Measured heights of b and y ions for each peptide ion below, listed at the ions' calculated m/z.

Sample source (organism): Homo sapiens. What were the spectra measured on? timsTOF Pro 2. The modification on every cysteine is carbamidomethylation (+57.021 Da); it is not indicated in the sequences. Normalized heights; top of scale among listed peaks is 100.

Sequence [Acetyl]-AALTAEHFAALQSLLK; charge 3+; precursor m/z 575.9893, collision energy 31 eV
460.313 (44)(y(4)) 564.332 (100)(y(10)++) 664.372 (53)(y(12)++) 714.896 (79)(y(13)++) 771.438 (57)(y(14)++)
772.493 (13)(y(7)) 806.956 (52)(y(15)++) 843.530 (20)(y(8)) 883.431 (58)(b(8)) 990.598 (36)(y(9))

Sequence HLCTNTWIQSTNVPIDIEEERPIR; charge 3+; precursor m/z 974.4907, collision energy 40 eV
251.150 (66)(b(2)) 512.229 (39)(b(4)) 626.271 (70)(b(5)) 683.870 (74)(y(11)++) 727.319 (61)(b(6))
733.404 (37)(y(12)++) 840.949 (74)(y(14)++) 948.495 (100)(y(16)++) 1026.483 (37)(b(8)) 1041.569 (12)(y(8))
1098.076 (75)(y(18)++) 1336.161 (99)(y(22)++) 1366.733 (64)(y(11)) 1392.703 (56)(y(23)++)

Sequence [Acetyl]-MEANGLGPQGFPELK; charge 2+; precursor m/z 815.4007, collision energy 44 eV
260.197 (18)(y(2)) 303.101 (28)(b(2)) 374.138 (24)(b(3)) 389.239 (19)(y(3)) 486.292 (70)(y(4))
488.181 (30)(b(4)) 545.202 (100)(b(5)) 633.361 (29)(y(5)) 658.286 (16)(b(6)) 690.382 (29)(y(6))
715.308 (13)(b(7)) 818.441 (20)(y(7)) 915.493 (35)(y(8)) 972.515 (61)(y(9)) 997.441 (17)(b(10))
1085.599 (11)(y(10)) 1142.620 (14)(y(11)) 1256.663 (7)(y(12))

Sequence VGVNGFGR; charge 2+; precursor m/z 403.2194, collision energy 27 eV
379.209 (12)(y(3)) 436.230 (59)(y(4)) 550.273 (83)(y(5)) 649.342 (24)(y(6)) 706.363 (100)(y(7))